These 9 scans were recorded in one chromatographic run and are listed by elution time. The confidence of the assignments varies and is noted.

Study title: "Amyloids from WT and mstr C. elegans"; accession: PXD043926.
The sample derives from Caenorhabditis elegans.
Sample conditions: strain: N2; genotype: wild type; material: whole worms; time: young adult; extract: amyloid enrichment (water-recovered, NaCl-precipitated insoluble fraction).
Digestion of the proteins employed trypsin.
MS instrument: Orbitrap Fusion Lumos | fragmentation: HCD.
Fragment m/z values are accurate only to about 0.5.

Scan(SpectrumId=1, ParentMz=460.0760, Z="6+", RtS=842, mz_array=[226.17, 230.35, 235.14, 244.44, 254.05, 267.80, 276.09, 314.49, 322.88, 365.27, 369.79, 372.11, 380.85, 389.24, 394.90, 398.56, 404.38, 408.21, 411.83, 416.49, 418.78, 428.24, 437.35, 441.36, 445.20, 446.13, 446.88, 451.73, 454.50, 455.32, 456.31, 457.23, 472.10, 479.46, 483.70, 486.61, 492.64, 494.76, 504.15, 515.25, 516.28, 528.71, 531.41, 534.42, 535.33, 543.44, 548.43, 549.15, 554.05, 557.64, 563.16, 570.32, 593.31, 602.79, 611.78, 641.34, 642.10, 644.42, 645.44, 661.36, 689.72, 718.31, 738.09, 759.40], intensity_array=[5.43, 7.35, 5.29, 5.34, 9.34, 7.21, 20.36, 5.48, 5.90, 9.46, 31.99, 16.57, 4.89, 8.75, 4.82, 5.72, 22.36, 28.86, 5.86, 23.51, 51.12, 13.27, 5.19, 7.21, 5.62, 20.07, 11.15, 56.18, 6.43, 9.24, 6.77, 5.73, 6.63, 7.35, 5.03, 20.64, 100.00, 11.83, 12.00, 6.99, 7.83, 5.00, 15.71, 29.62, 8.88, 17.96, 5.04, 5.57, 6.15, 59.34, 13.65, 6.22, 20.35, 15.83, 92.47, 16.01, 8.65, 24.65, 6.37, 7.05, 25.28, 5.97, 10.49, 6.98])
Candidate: SAREAEKHFGPAPGVPHSHTKPYVR
How sure: 99%
Modifications: none
Calculated mass: 2754.4103 Da
Mass error: +0.8 ppm
Intensity explained: 38%
Cleavages seen: 8 of 24
Source protein: Large ribosomal subunit protein eL18 (rpl-18, O45946)
Protein's organism: Caenorhabditis elegans
Assigned peaks: y3 437.35, y4 534.42, y10++ 611.78, y13++ 738.09, y13+++ 492.64, b5 515.25, b8++ 455.32, b10++ 557.64, b12++ 641.34, b14++ 718.31, b6 or y5-H2O 644.42, y12++ or b13++ 689.72, y4 iso1 535.33

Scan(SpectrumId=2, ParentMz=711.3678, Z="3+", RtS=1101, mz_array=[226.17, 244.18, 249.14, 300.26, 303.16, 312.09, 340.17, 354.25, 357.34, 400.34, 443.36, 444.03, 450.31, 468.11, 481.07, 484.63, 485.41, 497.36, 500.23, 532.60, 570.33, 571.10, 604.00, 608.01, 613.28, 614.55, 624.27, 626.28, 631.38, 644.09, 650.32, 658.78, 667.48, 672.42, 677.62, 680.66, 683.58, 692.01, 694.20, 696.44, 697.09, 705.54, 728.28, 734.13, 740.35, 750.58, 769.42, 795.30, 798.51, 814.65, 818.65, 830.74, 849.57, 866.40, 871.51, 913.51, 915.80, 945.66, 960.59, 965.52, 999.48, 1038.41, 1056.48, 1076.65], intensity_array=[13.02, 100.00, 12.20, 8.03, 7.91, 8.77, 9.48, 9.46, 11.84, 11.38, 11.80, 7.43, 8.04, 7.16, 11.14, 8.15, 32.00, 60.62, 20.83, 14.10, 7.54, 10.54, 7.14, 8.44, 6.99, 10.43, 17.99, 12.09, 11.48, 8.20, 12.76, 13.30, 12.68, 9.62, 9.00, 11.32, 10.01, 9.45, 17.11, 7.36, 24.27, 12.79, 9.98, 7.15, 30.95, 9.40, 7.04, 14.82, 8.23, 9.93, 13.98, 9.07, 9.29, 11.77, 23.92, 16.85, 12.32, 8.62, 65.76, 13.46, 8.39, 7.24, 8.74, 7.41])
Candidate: GKNSKVSLVYGQMNEPPGAR
How sure: 99%
Modifications: none
Calculated mass: 2131.0844 Da
Mass error: -1.3 ppm
Intensity explained: 31%
Cleavages seen: 10 of 19
Source protein: ATP synthase subunit beta, mitochondrial (atp-2, P46561)
Protein's organism: Caenorhabditis elegans
Assigned peaks: y3 303.16, y4 400.34, y5 497.36, y6 626.28, y7 740.35, y8 871.51, y9 999.48, y9++ 500.23, y10 1056.48, b3 300.26, b9 913.51, b10 1076.65, b12++ 631.38, b13++ 697.09, b15++ 818.65, y5++ or b5-H2O++ 249.14, parent-H2O+++ 705.54

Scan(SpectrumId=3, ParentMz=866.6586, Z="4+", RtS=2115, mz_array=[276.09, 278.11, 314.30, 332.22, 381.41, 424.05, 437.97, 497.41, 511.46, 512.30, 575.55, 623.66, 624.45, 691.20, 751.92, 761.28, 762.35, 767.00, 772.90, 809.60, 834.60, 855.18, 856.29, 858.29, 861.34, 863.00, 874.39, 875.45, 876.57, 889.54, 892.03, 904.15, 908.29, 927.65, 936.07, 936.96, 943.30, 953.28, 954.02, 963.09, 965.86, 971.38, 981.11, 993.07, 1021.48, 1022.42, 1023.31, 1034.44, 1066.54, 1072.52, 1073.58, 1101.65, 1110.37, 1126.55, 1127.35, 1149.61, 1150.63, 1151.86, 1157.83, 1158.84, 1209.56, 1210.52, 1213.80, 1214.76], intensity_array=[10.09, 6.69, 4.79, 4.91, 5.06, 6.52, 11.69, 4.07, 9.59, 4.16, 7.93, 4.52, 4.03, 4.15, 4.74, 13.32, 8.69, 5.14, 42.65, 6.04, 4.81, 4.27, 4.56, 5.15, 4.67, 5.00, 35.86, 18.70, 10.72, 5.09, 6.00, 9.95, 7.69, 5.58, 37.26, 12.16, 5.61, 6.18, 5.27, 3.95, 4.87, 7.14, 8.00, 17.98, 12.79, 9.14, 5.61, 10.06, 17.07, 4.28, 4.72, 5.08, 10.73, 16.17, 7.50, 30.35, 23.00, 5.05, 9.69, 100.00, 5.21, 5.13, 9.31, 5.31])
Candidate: FRC[+57.0215]PEALFQPSFLGM[+15.9949]ESAGIHETSYNSIMK
How sure: 85%
Modifications: carbamidomethylation on C3 and oxidation on M15
Calculated mass: 3462.6047 Da
Mass error: +0.2 ppm
Intensity explained: 38%
Cleavages seen: 10 of 29
Assigned peaks: y2 278.11, y8 943.30, y9 1072.52, y10 1209.56, y17++ 936.07, y21++ 1157.83, b6 761.28, b7 874.39, b7++ 437.97, b8 1021.48, b8++ 511.46, b9 1149.61, b24+++ 904.15, a2 276.09, b18-NH3++ or b18-H2O++ 1034.44, b7 iso1 875.45, b8 iso1 1022.42, b9 iso1 1150.63

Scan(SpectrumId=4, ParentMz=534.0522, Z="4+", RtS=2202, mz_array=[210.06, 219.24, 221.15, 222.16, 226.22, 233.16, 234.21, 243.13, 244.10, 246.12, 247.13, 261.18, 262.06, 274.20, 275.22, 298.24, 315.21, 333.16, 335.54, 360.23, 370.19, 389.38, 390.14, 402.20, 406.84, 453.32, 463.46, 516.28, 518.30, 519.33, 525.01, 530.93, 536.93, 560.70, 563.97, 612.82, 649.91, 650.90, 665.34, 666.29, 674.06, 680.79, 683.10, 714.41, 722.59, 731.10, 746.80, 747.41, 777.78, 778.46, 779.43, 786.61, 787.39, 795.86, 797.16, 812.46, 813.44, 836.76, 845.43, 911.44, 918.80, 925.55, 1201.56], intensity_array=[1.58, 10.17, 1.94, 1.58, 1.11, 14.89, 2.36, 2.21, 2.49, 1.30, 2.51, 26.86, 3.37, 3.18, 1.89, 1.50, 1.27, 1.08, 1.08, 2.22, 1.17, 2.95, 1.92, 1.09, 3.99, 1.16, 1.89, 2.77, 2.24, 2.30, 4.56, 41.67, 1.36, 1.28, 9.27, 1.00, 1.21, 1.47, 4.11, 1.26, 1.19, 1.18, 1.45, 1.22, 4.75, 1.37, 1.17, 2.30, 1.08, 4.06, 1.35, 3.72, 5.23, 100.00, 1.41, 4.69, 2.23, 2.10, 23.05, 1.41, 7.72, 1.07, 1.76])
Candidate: ALLFVPQRAPFDLFENKK
How sure: 98%
Modifications: none
Calculated mass: 2132.1782 Da
Mass error: +0.7 ppm
Intensity explained: 58%
Cleavages seen: 7 of 17
Source protein: Heat shock protein 90 (hsp-90, Q18688)
Protein's organism: Caenorhabditis elegans
Assigned peaks: y3 389.38, y4 518.30, y5 665.34, y6 778.46, y13++ 795.86, y13+++ 530.93, y14++ 845.43, y14+++ 563.97, y15++ 918.80, y13-H2O++ 786.61, y5 iso1 666.29, y6 iso1 779.43

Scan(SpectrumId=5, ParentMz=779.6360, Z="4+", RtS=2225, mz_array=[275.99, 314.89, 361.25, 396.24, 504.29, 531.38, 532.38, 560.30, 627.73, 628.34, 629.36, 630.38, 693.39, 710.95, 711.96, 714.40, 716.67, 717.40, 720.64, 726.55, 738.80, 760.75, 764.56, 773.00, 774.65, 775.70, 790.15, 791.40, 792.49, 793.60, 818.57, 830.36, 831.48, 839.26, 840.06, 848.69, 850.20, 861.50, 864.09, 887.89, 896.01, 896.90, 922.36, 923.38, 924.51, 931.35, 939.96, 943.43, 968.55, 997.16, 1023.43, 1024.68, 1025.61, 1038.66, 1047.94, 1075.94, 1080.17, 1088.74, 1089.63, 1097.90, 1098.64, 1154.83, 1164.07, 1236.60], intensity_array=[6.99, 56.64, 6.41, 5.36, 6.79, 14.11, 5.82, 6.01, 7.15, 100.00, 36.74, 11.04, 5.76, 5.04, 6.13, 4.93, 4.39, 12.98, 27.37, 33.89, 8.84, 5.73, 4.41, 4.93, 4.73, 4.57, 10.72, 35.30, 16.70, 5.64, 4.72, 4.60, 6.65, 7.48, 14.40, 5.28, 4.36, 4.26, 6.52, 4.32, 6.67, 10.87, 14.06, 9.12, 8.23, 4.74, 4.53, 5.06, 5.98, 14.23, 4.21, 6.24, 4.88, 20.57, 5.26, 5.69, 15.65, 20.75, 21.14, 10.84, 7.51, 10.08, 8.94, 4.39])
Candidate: C[+57.0215]DIDIRKDLYANTVLSGGTTMYPGIADR
How sure: 90%
Modifications: carbamidomethylation on C1
Calculated mass: 3114.5114 Da
Mass error: +1.1 ppm
Intensity explained: 48%
Cleavages seen: 9 of 27
Assigned peaks: y5 531.38, y6 628.34, y6++ 314.89, y7 791.40, y7++ 396.24, y8 922.36, y9 1023.43, b2 275.99, b4 504.29, b13++ 790.15, b15++ 896.01, b20++ 1097.90, b20-H2O++ 1088.74, y5 iso1 532.38, y6 iso1 629.36, y7 iso1 792.49, y8 iso1 923.38

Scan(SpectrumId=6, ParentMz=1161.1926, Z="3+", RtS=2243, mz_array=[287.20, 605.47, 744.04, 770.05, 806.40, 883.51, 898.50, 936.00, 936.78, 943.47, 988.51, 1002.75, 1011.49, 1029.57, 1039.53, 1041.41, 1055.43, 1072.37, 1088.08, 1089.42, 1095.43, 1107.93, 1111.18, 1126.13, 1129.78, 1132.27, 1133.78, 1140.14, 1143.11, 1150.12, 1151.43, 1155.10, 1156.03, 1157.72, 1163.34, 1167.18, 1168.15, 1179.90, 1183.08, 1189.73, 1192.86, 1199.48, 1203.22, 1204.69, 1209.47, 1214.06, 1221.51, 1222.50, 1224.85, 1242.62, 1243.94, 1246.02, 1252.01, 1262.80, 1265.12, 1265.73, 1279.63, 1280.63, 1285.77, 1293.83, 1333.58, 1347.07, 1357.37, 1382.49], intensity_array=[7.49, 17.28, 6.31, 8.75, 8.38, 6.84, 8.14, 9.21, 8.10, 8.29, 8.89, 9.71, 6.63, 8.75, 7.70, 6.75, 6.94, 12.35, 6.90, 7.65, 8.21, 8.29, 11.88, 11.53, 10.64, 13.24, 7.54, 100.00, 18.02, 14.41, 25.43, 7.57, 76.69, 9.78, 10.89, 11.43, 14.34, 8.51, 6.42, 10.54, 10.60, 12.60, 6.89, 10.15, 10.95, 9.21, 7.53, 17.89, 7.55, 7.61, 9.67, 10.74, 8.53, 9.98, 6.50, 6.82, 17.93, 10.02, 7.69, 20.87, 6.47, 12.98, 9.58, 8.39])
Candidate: FRC[+57.0215]PEAMFQPSFLGM[+15.9949]ESAGIHETSYNSIMK
How sure: 40%
Not ruled out: FRC[+57.0215]PEAM[+15.9949]FQPSFLGMESAGIHETSYNSIMK (confidence 20%)
The peaks do not settle the modification site.
Assigned peaks (first sequence): y8 943.47, y9 1072.37, y10 1209.47, y17++ 936.00, y22++ 1222.50, b8 1039.53, b13++ 806.40, y9-NH3 1055.43, y16-H2O++ 898.50, b2-NH3 287.20, b11-H2O 1333.58, y16+++ or y10++ 605.47, parent-H2O+++ 1155.10

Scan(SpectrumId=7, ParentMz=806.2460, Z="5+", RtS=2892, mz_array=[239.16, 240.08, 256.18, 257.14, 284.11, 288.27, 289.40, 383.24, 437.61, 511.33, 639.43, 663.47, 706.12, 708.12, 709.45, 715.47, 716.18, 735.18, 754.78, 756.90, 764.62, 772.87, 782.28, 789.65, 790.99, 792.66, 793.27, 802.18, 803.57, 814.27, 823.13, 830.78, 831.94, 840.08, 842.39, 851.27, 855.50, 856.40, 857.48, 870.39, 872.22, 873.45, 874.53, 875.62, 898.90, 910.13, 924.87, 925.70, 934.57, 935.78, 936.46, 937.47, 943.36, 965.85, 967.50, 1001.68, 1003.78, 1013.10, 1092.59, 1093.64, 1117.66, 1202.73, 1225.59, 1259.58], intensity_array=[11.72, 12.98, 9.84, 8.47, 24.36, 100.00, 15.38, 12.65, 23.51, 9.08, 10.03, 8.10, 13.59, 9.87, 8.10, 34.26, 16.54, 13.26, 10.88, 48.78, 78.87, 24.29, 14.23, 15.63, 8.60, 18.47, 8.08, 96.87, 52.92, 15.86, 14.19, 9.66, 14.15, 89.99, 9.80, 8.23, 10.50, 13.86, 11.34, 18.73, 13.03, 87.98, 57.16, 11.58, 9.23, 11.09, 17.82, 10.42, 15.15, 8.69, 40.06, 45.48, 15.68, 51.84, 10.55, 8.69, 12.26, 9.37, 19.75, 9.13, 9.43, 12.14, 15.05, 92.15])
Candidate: AVIFDRFSGVKNEVVGEGTHFLIPWVQKPIIFDIR
How sure: 98%
Modifications: none
Calculated mass: 4026.1884 Da
Mass error: +1.3 ppm
Intensity explained: 27%
Cleavages seen: 7 of 34
Source protein: Mitochondrial prohibitin complex protein 1 (phb-1, Q9BKU4)
Protein's organism: Caenorhabditis elegans
Assigned peaks: y2 288.27, y7 873.45, y8 1001.68, y12++ 756.90, b3 284.11, b8 936.46, b10 1092.59, a3 256.18, y7-H2O or y22+++ 855.50, y7 iso1 874.53, b10 iso1 1093.64

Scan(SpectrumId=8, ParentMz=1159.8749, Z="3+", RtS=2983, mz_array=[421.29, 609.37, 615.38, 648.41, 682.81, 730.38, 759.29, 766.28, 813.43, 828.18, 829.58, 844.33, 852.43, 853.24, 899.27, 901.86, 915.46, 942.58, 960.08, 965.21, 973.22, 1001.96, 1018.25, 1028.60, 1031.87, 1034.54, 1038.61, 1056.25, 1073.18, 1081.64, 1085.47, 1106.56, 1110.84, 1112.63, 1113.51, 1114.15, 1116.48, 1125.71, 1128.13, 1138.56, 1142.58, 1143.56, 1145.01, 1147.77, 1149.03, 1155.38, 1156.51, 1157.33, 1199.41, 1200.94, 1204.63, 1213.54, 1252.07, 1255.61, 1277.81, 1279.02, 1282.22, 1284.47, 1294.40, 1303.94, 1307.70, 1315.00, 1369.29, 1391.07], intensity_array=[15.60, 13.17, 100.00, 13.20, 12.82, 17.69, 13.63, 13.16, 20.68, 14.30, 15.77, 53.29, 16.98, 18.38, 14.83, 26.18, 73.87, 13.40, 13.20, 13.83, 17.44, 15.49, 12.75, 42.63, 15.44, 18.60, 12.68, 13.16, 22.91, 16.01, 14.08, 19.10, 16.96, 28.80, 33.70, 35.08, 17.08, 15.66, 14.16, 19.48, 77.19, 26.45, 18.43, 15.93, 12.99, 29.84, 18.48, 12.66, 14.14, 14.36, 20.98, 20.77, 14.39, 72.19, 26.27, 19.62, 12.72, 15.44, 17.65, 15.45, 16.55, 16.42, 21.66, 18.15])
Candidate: FFKQDFEENGSMENVC[+57.0215]LFLNLANDPTIER
How sure: 90%
Modifications: carbamidomethylation on C16
Calculated mass: 3476.6017 Da
Mass error: +0.3 ppm
Intensity explained: 39%
Cleavages seen: 12 of 28
Source protein: V-type proton ATPase subunit B 1 (vha-12, Q19626)
Protein's organism: Caenorhabditis elegans
Assigned peaks: y5 615.38, y6 730.38, y7 844.33, y8 915.46, y9 1028.60, y10 1142.58, y11 1255.61, b6 813.43, b7 942.58, b14++ 852.43, b15++ 901.86, b17++ 1038.61, b21++ 1282.22, y10 iso1 1143.56

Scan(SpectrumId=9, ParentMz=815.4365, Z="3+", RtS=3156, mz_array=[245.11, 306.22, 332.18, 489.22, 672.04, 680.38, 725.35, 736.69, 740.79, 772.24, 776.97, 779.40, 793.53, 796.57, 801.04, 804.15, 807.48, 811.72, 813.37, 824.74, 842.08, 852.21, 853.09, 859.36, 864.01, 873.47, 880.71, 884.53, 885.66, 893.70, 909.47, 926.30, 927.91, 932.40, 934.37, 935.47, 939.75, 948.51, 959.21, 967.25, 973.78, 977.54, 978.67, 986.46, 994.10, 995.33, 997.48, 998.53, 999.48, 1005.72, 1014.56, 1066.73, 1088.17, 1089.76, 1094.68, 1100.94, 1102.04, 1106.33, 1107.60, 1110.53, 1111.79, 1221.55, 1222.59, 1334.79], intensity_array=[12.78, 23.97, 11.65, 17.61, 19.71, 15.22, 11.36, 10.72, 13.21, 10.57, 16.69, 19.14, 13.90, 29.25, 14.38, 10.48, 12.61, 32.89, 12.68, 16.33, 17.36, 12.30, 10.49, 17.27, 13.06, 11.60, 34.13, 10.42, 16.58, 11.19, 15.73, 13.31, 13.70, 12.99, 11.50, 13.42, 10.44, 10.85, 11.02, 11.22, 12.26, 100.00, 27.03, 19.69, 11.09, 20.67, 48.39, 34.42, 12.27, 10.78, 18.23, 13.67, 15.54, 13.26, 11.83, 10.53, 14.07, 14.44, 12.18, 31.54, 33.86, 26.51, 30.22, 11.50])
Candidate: ALFVKPDLLLLDEPTNMLDMR
How sure: 99%
Modifications: none
Calculated mass: 2443.2855 Da
Mass error: +0.9 ppm
Intensity explained: 30%
Cleavages seen: 8 of 20
Source protein: ABC transporter domain-containing protein (abcf-3, Q20306)
Protein's organism: Caenorhabditis elegans
Assigned peaks: y2 306.22, y6 779.40, y8 977.54, y8++ 489.22, y10 1221.55, y11 1334.79, b3 332.18, b8 884.53, b9 997.48, b15-H2O++ 824.74, y8 iso1 978.67, b9 iso1 998.53